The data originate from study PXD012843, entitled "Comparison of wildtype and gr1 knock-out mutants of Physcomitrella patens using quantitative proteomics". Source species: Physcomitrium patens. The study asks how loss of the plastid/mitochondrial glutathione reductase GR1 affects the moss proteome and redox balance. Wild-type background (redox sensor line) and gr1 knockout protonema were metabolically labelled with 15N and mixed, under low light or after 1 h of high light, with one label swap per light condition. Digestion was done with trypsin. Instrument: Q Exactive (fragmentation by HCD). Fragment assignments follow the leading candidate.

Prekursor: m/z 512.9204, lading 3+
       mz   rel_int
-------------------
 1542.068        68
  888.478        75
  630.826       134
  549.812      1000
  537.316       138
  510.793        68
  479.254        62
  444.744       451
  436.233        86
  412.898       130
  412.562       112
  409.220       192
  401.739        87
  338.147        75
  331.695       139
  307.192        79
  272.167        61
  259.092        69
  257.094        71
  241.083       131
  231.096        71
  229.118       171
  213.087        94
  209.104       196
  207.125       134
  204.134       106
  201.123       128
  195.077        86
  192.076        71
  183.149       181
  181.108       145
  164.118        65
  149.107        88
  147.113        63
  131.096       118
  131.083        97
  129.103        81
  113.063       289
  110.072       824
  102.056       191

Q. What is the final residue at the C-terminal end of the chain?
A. Lysine [K].

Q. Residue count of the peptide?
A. Residue count: 13.

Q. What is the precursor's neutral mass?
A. The value is 1535.739 Da, the product of (m/z − 1.00728) and 3.

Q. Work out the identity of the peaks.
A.
ion	m/z
y1	147.11
y2	204.13
y5	537.32
y7++	401.74
y9++	510.79
b2	259.09
y1-H2O	129.10
y11-H2O++	630.83
b2-H2O	241.08
a1	102.06
a2	231.10
H immonium	110.07

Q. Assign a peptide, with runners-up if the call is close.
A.
* EEEEFAHKPHVGK: high

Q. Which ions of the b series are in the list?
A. b2.

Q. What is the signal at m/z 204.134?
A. Ion y2 is the peak at m/z 204.134: the last 2 residues (GK), charge 1+.

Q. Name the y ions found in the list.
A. y1, y2, y5, y7 and y9.

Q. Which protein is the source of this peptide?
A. 30S ribosomal protein S3, chloroplastic (LOC112286820, A9RUL6), residues 215 to 227; number of other genes with the same peptide: 1.